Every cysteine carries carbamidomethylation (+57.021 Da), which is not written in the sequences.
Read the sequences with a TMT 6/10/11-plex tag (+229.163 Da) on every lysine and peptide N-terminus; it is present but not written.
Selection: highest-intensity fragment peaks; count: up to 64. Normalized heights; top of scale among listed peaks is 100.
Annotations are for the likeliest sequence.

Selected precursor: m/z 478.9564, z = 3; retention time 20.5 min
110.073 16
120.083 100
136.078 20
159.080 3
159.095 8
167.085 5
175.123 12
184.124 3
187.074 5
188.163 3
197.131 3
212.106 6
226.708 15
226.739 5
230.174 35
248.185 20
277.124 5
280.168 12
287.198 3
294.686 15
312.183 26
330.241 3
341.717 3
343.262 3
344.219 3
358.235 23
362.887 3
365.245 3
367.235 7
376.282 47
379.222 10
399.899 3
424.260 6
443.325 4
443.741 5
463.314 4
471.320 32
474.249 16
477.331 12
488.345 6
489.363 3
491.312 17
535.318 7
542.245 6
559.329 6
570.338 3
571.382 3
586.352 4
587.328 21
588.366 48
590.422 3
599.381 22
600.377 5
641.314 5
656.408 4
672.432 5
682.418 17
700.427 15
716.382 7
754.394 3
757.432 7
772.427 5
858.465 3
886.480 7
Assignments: 120.083 (immonium F) | 230.174 (cleaved tag) | 287.198 (b1+) | 294.686 (y3++) | 330.241 (a2+) | 358.235 (b2+) | 376.282 (y1+) | 443.325 (a3+) | 471.320 (b3+) | 474.249 (int QTFP) | 491.312 (y2+) | 571.382 (a4+) | 588.366 (y3+) | 599.381 (b4+) | 600.377 (b4+ iso1) | 672.432 (a5+) | 682.418 (b5-H2O+) | 700.427 (b5+)
Best candidate: GAIQTFPDK [0.99]
Molecular formula: C60[13C]8H109N13[15N]2O18
Theoretical neutral mass: 1433.8284 Da
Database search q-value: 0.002
Measured neutral mass: 1433.847 Da

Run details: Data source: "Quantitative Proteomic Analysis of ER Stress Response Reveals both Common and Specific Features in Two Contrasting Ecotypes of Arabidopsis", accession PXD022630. Sample species: Arabidopsis thaliana. Experimental condition: material: whole seedlings. Protease for the digest: trypsin. Fragmentation: HCD; instrument: Q Exactive.